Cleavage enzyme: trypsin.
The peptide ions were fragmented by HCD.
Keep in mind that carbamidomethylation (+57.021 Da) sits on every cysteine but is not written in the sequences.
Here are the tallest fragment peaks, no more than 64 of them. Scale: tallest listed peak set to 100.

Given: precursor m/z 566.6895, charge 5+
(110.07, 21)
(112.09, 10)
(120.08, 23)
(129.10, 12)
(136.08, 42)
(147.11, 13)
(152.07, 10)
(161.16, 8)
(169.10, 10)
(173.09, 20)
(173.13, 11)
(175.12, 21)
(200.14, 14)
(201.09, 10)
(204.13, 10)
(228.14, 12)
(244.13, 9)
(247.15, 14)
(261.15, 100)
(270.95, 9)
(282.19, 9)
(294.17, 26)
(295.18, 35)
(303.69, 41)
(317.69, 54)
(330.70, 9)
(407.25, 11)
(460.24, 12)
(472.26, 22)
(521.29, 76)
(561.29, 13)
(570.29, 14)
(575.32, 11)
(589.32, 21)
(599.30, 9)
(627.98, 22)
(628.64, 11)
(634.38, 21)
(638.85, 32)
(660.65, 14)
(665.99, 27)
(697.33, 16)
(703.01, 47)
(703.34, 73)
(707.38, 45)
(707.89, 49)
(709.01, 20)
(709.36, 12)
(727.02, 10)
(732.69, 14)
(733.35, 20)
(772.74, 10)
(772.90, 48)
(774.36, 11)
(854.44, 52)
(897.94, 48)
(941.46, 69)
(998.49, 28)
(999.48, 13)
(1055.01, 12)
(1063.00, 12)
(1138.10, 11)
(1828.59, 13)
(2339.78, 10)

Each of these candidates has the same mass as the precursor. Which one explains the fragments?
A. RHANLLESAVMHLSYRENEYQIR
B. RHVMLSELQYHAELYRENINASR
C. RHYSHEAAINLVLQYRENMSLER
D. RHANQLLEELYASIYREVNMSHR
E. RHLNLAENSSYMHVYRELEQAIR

Answer: E
The number of matched b and y ions is 6 for A, 3 for B, 2 for C, 2 for D and 21 for E.

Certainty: 99%
Peak annotations:
immonium H	110.07
immonium R-NH3	112.09
immonium Y	136.08
int. AE-CO	173.09
y1	175.12
int. LN-CO	200.14
int. AE	201.09
b3++	204.13
int. LN	228.14
b4++	261.15
b2	294.17
b5++	317.69
b3	407.25
b4	521.29
y9++	589.32
y15+++	627.98
b5	634.38
y10++	638.85
y16+++	665.99
y11++	707.38
y11++ isotope	707.89
y17+++	709.01
y18+++	732.69
y12++	772.90
y13++	854.44
y14++	897.94
y15++	941.46
y16++	998.49
y17++	1063.00